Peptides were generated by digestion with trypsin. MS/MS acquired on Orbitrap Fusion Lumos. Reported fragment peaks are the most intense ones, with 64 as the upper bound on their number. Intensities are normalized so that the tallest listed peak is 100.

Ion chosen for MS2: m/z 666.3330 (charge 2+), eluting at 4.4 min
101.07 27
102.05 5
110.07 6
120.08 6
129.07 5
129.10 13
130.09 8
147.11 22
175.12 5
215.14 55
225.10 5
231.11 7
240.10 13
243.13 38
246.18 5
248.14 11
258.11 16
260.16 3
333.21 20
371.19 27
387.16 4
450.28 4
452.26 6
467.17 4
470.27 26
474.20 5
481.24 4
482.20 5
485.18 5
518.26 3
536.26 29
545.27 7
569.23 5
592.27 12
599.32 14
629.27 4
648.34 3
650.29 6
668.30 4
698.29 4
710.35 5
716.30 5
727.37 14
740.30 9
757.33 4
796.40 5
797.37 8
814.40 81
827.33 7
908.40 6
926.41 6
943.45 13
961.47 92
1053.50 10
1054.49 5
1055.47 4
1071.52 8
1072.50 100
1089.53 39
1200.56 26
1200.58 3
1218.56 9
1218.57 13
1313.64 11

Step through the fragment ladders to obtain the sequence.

With a charge of 2+, the precursor at m/z 666.3330 amounts to 1330.651 Da as a neutral molecule.

y ladder from the C-terminus, baseline water + proton = 19.018:
y1 147.11: +128.09 = K
y2 246.18: +99.07 = V
y3 333.21: +87.03 = S
y4 470.27: +137.06 = H
y5 599.32: +129.05 = E
y6 727.37: +128.05 = Q
y7 814.40: +87.03 = S
y8 961.47: +147.07 = F
y9 1089.53: +128.06 = Q
y10 1218.57: +129.04 = E
From the last y ion to the intact peptide (MH+): 113.09 = L/I

Here is the b series, read from the N-terminus and starting from a proton (1.007):
b2 243.13: +242.12 = a gap consistent with E + L/I, or K + N
b3 371.19: +128.06 = Q
b4 518.26: +147.07 = F

The assignment is IEQFSQEHSVK, and calculation gives its mass as 1330.652 Da. These steps cannot tell L from I.

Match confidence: very strong
Peaks accounted for:
Q immonium: 101.07
E immonium: 102.05
H immonium: 110.07
F immonium: 120.08
y1-H2O: 129.10
y1-NH3: 130.09
y1: 147.11
a2: 215.14
internal HS: 225.10
internal EQ-H2O: 240.10
b2: 243.13
y2: 246.18
internal EQ: 258.11
y3: 333.21
b3: 371.19
y4-H2O: 452.26
y4: 470.27
y8++: 481.24
internal SQEH: 482.20
b4: 518.26
y9-H2O++: 536.26
y9++: 545.27
y5: 599.32
y6-NH3: 710.35
y6: 727.37
y7-H2O: 796.40
y7-NH3: 797.37
y7: 814.40
y8: 961.47
y9-H2O: 1071.52
y9-NH3: 1072.50
y9: 1089.53
y10-H2O: 1200.56
y10: 1218.57